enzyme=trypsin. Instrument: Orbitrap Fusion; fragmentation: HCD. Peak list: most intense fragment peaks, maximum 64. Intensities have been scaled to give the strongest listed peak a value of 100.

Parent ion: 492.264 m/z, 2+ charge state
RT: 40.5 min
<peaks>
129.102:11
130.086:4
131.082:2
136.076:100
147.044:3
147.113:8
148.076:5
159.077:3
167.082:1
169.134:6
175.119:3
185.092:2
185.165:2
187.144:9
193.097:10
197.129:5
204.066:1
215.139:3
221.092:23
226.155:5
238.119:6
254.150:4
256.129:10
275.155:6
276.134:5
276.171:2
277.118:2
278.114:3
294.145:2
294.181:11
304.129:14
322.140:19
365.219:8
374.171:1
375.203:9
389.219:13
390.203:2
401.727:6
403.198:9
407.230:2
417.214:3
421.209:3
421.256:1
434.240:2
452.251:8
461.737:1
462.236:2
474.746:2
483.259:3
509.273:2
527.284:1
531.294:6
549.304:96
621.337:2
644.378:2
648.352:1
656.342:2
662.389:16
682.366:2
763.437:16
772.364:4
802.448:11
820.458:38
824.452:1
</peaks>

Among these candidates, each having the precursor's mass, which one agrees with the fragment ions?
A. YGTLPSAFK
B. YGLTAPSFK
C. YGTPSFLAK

A
Matched b and y ions by option: 11 for A, 7 for B and 6 for C.

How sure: confident, 99%
Matched peaks: 147.113 [y1] | 294.181 [y2] | 365.219 [y3] | 452.251 [y4] | 549.304 [y5] | 275.155 [y5^2] | 662.389 [y6] | 763.437 [y7] | 820.458 [y8] | 221.092 [b2] | 322.140 [b3] | 129.102 [y1-18] | 130.086 [y1-17] | 276.171 [y2-18] | 434.240 [y4-18] | 531.294 [y5-18] | 644.378 [y6-18] | 802.448 [y8-18] | 401.727 [y8-18^2] | 304.129 [b3-18] | 417.214 [b4-18] | 193.097 [a2] | 294.145 [a3] | 483.259 [precursor-18^2] | 131.082 [internal-GT-28] | 159.077 [internal-GT] | 167.082 [internal-PS-18] | 185.092 [internal-PS] | 187.144 [internal-TL-28] | 197.129 [internal-TL-18] | 215.139 [internal-TL] | 238.119 [internal-PSA-18] | 256.129 [internal-PSA] | 403.198 [internal-PSAF] | 136.076 [imm. Y]